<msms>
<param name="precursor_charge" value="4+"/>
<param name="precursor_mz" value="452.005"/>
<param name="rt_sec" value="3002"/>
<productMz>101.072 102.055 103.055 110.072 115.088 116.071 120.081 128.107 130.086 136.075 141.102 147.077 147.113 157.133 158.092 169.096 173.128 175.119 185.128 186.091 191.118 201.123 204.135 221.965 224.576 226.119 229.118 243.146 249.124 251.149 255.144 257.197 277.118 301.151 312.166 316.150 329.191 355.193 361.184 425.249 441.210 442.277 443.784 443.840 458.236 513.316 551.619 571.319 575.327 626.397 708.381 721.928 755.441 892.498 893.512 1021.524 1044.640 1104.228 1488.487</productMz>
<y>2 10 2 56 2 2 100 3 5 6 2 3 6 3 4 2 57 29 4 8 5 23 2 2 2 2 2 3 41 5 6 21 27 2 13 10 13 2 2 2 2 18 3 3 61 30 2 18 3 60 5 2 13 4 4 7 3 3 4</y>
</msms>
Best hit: ISLDINKEALHLPADR, probability 99%
Mods: none
Share of listed intensity explained: 39%
Bonds covered: 8 of 15
Source protein: OmpA family protein (FUT82_08765, A0A0B7GWQ9)
Location: 43-58
Measured neutral mass: 1803.991 Da
Stretches of unproven order: I1-S2, L3-N6, K7-E8, A9-L10, A14-D15
Fragment matches:
175.119	y1
361.184	y3
458.236	y4
571.319	y5
708.381	y6
892.498	y8
575.327	y10++
201.123	b2
158.092	y1-NH3
441.210	y4-NH3
173.128	a2
316.150	int(SLD)
102.055	immonium E
110.072	immonium H

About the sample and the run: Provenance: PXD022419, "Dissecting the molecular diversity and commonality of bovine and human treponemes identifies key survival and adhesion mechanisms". Recorded for this sample: material: cell pellet. Peptides were produced with trypsin as the protease. Spectra were acquired on Q Exactive.